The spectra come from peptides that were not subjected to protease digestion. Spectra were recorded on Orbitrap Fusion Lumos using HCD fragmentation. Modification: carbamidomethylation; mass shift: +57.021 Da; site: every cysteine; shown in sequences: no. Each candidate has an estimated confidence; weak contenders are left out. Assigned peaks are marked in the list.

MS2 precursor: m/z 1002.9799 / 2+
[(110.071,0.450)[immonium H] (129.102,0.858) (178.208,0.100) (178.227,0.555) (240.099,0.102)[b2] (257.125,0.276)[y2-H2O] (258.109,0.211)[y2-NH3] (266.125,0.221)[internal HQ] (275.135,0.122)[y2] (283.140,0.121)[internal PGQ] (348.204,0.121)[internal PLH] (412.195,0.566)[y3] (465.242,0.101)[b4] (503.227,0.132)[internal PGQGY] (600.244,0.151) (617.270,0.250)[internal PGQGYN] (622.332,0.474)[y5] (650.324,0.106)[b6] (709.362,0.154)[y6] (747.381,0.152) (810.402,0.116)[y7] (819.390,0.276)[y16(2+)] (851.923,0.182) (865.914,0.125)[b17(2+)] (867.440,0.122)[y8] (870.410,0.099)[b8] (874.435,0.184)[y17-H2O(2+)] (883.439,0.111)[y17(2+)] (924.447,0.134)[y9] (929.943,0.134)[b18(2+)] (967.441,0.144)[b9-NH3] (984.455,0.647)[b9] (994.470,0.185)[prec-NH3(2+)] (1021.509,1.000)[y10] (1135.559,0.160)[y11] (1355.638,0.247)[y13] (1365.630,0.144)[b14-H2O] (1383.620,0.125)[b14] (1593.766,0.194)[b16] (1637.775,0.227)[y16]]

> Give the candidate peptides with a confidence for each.
(-17.03)-QQKPGQGYNPGGTSPLHQQ
Estimated probability: 99%

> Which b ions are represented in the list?
b2, b4, b6, b8, b9, b14, b16, b17 and b18.